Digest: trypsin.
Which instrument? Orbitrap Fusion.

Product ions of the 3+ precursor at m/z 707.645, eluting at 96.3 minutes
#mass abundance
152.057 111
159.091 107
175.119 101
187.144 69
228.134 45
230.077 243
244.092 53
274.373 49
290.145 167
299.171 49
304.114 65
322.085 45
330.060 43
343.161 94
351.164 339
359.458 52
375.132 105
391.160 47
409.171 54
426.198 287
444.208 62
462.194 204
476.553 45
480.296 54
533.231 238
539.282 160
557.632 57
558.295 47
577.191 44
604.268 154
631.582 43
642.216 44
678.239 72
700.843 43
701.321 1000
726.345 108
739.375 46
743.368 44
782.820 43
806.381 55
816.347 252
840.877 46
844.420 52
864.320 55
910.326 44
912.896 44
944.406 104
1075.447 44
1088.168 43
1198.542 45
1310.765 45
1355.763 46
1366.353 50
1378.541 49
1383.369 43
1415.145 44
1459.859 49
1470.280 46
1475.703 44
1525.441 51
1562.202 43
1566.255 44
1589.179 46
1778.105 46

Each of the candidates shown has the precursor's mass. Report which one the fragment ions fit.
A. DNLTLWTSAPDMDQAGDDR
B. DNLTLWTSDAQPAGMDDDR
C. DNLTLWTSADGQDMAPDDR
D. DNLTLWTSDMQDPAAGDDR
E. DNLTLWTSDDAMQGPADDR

Candidate D. Tally of matched b and y ions: 11 for A, 10 for B, 9 for C, 17 for D and 10 for E.

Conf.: 0.99
Ions assigned:
159.091 imm. W
175.119 y1
228.134 NL internal
230.077 b2
244.092 QD internal
290.145 y2
304.114 TSD internal
343.161 b3
351.164 y7 2+
375.132 DMQ internal
426.198 b4-H2O
444.208 b4
462.194 y4
533.231 y5
539.282 b5-H2O
604.268 y6
701.321 y7
726.345 b6-NH3
743.368 b6
782.820 y14 2+
816.347 y8
844.420 b7
944.406 y9
1075.447 y10
1378.541 y13